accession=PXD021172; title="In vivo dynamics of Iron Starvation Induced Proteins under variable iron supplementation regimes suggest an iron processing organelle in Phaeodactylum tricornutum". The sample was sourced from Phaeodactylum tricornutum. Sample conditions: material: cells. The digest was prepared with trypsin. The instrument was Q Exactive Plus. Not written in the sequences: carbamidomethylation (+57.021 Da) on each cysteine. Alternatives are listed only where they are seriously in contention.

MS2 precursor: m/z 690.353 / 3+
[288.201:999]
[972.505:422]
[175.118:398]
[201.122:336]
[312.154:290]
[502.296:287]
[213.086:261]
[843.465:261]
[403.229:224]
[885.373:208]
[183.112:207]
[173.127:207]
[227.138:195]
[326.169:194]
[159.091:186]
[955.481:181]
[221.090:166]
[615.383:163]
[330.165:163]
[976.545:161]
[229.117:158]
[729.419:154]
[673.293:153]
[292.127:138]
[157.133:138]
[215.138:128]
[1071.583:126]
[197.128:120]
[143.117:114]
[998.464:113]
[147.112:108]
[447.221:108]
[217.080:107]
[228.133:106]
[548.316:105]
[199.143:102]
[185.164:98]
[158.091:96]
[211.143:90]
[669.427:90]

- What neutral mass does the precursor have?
  It comes to 2068.037 Da, via (m/z − 1.00728) × 3.

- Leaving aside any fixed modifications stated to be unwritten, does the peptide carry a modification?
  Negative.

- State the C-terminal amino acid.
  R, arginine.

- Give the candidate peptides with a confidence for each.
  LSEIDDPDLVENNLVDLR
Chance of being right: 0.99

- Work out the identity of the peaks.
  175.118,y1 +R
288.201,y2 +L
403.229,y3 +D
502.296,y4 +V
615.383,y5 +L
729.419,y6 +N
843.465,y7 +N
972.505,y8 +E
1071.583,y9 +V
201.122,b2 +LS
330.165,b3 +E
673.293,b6 +IDD
885.373,b8 +PD
998.464,b9 +L
158.091,y1-NH3
955.481,y8-NH3
183.112,b2-H2O
312.154,b3-H2O
173.127,a2
213.086,internal DP
217.080,internal SE
228.133,internal NL
229.117,internal ID
326.169,internal PDL